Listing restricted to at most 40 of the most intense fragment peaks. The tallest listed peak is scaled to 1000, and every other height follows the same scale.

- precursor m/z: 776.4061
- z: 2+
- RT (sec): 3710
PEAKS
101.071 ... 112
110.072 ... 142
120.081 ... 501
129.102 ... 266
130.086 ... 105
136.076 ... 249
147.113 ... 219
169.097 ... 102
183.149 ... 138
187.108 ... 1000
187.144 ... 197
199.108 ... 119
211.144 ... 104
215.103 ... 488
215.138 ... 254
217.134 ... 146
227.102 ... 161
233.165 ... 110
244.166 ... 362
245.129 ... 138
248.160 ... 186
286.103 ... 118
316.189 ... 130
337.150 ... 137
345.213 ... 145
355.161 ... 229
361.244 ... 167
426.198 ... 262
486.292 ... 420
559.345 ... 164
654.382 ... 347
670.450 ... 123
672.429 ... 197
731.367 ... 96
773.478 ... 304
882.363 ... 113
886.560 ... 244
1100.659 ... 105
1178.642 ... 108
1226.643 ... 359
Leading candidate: FPESSGYNPLVLTK
Estimated probability: 0.90
Theoretical neutral mass: 1550.7981 Da | Precursor error: -0.3 ppm | Observed mass: 1550.798 Da
Explained peaks:
- imm F, 120.081
- y1-H2O+, 129.102
- y1-NH3+, 130.086
- imm Y, 136.076
- y1+, 147.113
- a2+, 217.134
- b2+, 245.129
- y2+, 248.160
- y3+, 361.244
- y6+, 670.450
- b8+, 882.363
- y11+, 1178.642

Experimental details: The sample under study is from Drosophila melanogaster. Peptides were produced with trypsin as the protease. Instrument and fragmentation method: Q Exactive, HCD.